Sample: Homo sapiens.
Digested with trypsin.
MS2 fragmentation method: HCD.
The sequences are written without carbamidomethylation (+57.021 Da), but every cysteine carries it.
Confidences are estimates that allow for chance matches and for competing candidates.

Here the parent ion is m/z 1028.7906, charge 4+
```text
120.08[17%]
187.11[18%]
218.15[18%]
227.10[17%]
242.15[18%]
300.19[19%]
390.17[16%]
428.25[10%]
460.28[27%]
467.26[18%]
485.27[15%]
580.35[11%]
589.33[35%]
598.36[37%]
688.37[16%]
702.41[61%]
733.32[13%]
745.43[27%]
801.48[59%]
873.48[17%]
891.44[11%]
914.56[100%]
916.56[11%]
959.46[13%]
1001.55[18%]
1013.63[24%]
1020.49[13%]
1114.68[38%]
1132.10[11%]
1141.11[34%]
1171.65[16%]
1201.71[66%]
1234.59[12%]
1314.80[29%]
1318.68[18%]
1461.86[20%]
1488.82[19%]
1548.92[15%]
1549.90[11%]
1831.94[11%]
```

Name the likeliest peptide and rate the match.
SVIQGLFQQGLM[Oxidation]GIEVDPEYGGTGASFLSTVLVIEELAK
Certainty: high, 99%

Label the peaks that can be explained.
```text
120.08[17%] [immonium F]
187.11[18%] [b2]
218.15[18%] [y2]
227.10[17%] [PE internal]
242.15[18%] [IQ internal]
300.19[19%] [b3]
390.17[16%] [PEY internal]
428.25[10%] [b4]
460.28[27%] [y4]
467.26[18%] [b5-H2O]
485.27[15%] [b5]
580.35[11%] [b6-H2O]
589.33[35%] [y5]
598.36[37%] [b6]
688.37[16%] [unknown]
702.41[61%] [y6]
733.32[13%] [unknown]
745.43[27%] [b7]
801.48[59%] [y7]
873.48[17%] [b8]
891.44[11%] [unknown]
914.56[100%] [y8]
916.56[11%] [unknown]
959.46[13%] [unknown]
1001.55[18%] [b9]
1013.63[24%] [y9]
1020.49[13%] [unknown]
1114.68[38%] [y10]
1132.10[11%] [y22-H2O++]
1141.11[34%] [y22++]
1171.65[16%] [b11]
1201.71[66%] [y11]
1234.59[12%] [unknown]
1314.80[29%] [y12]
1318.68[18%] [b12]
1461.86[20%] [y13]
1488.82[19%] [b14]
1548.92[15%] [unknown]
1549.90[11%] [unknown]
1831.94[11%] [b17]
```

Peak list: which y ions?
y2, y4, y5, y6, y7, y8, y9, y10, y11, y12, y13 and y22.

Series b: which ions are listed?
b2, b3, b4, b5, b6, b7, b8, b9, b11, b12, b14 and b17.